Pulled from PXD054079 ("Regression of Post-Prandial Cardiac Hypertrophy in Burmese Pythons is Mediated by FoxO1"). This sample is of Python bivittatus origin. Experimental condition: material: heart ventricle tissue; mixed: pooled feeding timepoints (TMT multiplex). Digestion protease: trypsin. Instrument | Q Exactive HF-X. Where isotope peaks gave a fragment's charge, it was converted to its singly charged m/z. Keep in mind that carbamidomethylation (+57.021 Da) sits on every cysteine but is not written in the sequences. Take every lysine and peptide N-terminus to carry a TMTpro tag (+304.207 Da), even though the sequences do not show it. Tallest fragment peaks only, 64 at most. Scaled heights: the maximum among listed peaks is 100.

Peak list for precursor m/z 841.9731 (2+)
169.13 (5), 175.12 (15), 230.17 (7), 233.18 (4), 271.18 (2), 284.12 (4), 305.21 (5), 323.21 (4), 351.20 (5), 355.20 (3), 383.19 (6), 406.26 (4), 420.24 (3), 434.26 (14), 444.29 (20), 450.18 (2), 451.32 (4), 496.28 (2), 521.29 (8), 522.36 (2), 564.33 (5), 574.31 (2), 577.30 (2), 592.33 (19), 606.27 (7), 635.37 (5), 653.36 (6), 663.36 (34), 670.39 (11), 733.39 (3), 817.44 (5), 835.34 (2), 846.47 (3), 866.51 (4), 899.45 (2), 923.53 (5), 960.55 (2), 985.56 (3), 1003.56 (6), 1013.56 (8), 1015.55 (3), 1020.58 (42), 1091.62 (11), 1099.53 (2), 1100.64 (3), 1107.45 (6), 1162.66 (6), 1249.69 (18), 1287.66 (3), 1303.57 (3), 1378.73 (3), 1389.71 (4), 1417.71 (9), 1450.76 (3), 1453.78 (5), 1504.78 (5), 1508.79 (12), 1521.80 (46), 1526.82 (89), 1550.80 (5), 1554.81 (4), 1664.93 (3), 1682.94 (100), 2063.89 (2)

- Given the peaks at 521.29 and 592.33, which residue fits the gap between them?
  The difference is 71.04, which corresponds to alanine (A), residue mass 71.04.

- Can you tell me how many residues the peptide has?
  14 residues in total.

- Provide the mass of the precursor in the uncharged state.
  Computed: 1681.932 Da. Method: (m/z − 1.00728) × 2.

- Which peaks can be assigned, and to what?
  - 175.12: y1 +R
- 444.29: y4 +GVI
- 670.39: y6 +PE
- 866.51: y8 +PV
- 923.53: y9 +G
- 1020.58: y10 +P
- 1091.62: y11 +A
- 1162.66: y12 +A
- 1249.69: y13 +S
- 434.26: b1 +E
- 521.29: b2 +S
- 592.33: b3 +A
- 663.36: b4 +A
- 817.44: b6 +PG
- 1013.56: b8 +PV
- 271.18: y2-NH3
- 653.36: y6-NH3
- 1003.56: y10-NH3
- 574.31: b3-H2O
- 406.26: a1
- 564.33: a3
- 635.37: a4
- 985.56: a8
- 1682.94: parent
- 284.12: internal PEG
- 351.20: internal PGPV
- 383.19: internal VPEG
- 496.28: internal PEGVI
- 577.30: internal PGPVPE
- 305.21: intact tag

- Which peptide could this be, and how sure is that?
  ESAAPGPVPEGVIR, probability 99%